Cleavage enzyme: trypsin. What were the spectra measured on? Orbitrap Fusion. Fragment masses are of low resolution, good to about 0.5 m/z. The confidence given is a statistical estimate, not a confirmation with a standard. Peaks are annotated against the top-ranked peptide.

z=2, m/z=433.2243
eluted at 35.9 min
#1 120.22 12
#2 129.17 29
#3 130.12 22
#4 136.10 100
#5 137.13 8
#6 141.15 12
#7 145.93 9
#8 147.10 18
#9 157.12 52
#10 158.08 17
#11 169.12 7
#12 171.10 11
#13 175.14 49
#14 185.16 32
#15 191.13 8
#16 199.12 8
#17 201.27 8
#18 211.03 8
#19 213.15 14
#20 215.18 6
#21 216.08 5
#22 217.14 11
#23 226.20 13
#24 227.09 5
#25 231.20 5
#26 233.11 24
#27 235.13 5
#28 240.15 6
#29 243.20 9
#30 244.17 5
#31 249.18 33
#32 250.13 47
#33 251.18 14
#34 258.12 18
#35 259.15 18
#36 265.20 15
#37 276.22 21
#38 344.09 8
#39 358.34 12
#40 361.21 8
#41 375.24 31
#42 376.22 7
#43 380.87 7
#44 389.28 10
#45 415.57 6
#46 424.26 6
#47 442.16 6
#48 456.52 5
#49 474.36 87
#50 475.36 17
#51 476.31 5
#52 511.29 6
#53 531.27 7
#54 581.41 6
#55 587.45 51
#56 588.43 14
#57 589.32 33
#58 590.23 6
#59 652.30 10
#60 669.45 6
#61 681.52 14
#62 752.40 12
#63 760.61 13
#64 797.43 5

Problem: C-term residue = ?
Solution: R = arginine.

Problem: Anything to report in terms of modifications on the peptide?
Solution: Modifications to report: none.

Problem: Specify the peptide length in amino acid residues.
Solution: 7 amino acid residues.

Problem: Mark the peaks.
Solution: immonium Y = 136.10; y4 = 474.36; y1-H2O = 157.12; y1 = 175.14; y5 = 589.32; a2 = 249.18; b2-H2O = 259.15; y4 isotope = 475.36; y6 = 752.40; y3-NH3 = 344.09; y3 = 361.21; p-H2O²⁺ = 424.26; y5 isotope = 590.23

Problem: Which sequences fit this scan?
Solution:
1) LYDLGER: very likely
2) LYDEAVR: long shot

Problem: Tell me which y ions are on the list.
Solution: y1, y3, y4, y5 and y6.

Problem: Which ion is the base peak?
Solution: m/z 136.10 represents immonium Y, namely the immonium ion of tyrosine.